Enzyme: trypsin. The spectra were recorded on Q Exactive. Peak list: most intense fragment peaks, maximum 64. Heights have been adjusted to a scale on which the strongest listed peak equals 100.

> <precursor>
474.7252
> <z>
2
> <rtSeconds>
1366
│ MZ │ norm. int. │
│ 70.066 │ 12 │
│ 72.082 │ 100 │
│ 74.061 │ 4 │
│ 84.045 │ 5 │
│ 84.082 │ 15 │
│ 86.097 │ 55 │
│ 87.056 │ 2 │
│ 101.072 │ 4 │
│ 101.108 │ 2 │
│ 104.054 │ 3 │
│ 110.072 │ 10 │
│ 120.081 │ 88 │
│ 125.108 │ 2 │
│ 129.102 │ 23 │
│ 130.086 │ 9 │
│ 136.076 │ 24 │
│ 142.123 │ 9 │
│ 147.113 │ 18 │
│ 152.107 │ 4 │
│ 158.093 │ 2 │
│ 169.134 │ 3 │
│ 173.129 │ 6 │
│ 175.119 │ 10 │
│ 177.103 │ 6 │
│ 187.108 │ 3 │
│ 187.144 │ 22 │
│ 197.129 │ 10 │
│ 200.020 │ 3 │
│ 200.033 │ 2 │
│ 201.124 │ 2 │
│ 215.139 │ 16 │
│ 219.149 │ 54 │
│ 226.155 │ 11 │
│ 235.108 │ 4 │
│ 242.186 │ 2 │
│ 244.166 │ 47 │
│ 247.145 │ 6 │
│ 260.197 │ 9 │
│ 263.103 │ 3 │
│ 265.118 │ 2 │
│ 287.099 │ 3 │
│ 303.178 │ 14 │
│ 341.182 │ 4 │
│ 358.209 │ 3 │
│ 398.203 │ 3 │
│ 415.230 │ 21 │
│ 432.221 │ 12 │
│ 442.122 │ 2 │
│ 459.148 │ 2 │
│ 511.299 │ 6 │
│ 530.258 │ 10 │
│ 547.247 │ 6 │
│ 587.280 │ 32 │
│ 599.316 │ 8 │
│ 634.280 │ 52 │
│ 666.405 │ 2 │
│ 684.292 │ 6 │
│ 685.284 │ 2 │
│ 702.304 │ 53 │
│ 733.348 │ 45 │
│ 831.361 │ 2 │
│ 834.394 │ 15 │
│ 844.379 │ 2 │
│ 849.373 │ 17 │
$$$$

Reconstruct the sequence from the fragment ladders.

The precursor ion (m/z 474.7252, charge 2+) has a neutral mass of 947.436 Da.

y series read C-terminus first; origin at water plus a proton (19.018):
y1 147.113: +128.095 = K
y2 244.166: +97.053 = P
y3 358.209: +114.043 = N
y4 415.230: +57.021 = G
y5 530.258: +115.028 = possibly D
y6 587.280: +57.022 = G
y7 702.304: +115.024 = D
y8 849.373: +147.069 = F
Step from the final y ion to the whole peptide (MH+): 99.07 = V

These steps get as far as VFDG[gap 115.028]GNPK, leaving the gaps open.

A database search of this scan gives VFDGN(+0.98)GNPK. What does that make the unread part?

115.028 = N(+0.98) (calculated 115.027)
Calculated mass 947.435 Da; observed 947.436 Da.

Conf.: 99%
Ion assignments:
mz,ion
147.113,y_1
244.166,y_2
358.209,y_3
415.230,y_4
530.258,y_5
587.280,y_6
702.304,y_7
849.373,y_8
247.145,b_2
129.102,y_1-H2O
130.086,y_1-NH3
226.155,y_2-H2O
341.182,y_3-NH3
398.203,y_4-NH3
684.292,y_7-H2O
685.284,y_7-NH3
831.361,y_8-H2O
219.149,a_2
235.108,int FD-CO
263.103,int FD
287.099,int N(+0.98)GN
70.066,imm(P)
72.082,imm(V)
84.082,imm(K-NH3)
87.056,imm(N)
101.108,imm(K)
120.081,imm(F)